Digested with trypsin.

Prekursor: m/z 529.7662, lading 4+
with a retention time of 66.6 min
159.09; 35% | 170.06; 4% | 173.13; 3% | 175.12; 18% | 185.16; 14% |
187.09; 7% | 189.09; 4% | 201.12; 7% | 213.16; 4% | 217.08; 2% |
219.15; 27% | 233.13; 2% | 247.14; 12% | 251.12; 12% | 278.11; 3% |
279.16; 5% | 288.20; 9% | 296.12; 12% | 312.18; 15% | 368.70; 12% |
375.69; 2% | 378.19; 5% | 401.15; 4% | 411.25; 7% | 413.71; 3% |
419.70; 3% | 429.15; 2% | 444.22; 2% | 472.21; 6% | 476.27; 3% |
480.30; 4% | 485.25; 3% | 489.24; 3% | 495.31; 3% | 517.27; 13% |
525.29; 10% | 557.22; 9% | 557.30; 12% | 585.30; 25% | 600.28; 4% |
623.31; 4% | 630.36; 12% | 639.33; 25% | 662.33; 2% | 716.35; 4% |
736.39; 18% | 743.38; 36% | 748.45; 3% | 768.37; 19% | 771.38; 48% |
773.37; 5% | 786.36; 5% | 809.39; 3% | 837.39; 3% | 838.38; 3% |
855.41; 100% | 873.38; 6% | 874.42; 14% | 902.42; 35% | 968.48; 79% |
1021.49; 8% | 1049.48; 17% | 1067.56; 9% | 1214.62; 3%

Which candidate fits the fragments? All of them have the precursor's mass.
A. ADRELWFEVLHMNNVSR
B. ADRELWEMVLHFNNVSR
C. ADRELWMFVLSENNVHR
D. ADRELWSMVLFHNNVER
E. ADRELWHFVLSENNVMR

Option C: ADRELWMFVLSENNVHR. Matched b and y ions per candidate: 4 for A, 5 for B, 15 for C, 7 for D and 4 for E.

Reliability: high, 99%
Marked peaks: 855.41 y7, 968.48 y8, 771.38 b6, 743.38 a6, 159.09 imm. W, 902.42 b7, 219.15 internal FV-28, 639.33 y5, 585.30 b5, 768.37 y6, 175.12 y1, 1049.48 b8, 312.18 y2, 185.16 internal VL-28, 874.42 a7, 247.14 internal FV, 557.30 a5, 525.29 y4, 1067.56 y9, 1021.49 a8, 201.12 internal LS, 411.25 y3, 472.21 b4, 378.19 internal MFV, 213.16 internal VL, 189.09 internal SE-28, 838.38 y7-17, 173.13 internal LS-28, 1214.62 y10, 837.39 y7-18, 419.70 y7-17(2+), 375.69 y6-18(2+), 217.08 internal SE, 444.22 a4